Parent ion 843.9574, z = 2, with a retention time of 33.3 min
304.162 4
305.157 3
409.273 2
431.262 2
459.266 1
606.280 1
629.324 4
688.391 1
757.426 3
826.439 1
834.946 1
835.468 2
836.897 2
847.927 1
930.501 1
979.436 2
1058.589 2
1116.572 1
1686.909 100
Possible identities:
  VPVYLDDKKPIDER (confidence 0.90)
Theoretical neutral mass: 1685.8988 Da; Intensity explained: 86%; Cleavages seen: 4 of 13; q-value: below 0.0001; Observed mass: 1685.900 Da
Matched peaks: {"y2": 304.162, "b4": 459.266, "y5": 629.324, "y6": 757.426, "precursor-H2O(2+)": 834.946, "b8": 930.501, "b9": 1058.589, "precursor": 1686.909}

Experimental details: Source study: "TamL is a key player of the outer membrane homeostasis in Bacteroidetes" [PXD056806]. Organism(s): Flavobacterium johnsoniae. Protease for the digest: trypsin. The instrument was timsTOF Pro.